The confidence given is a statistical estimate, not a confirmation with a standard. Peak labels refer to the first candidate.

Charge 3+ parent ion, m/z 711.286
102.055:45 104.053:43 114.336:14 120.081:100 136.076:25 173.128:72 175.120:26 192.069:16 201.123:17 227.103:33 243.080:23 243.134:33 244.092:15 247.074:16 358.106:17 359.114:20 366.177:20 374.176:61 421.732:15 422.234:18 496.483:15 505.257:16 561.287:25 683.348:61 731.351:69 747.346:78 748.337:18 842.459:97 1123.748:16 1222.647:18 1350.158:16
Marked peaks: 175.12 (y1+) | 505.26 (y4+) | 731.35 (y6+) | 366.18 (y6++) | 247.07 (b2+) | 358.11 (b3-H2O+) | 102.06 (imm(E)) | 104.05 (imm(M)) | 120.08 (imm(F))
Leading candidate: MDENMEFLEM(ox)DPEMAQR - 70%; MDENM(ox)EFLEMDPEMAQR - 15%
Protein's organism: Bacillus subtilis; Neutral mass: 2130.836 Da

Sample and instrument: Species: Bacillus subtilis subsp. subtilis str. 168. Conditions of this sample: strain: 168. enzyme=trypsin. The instrument in this experiment was Q Exactive.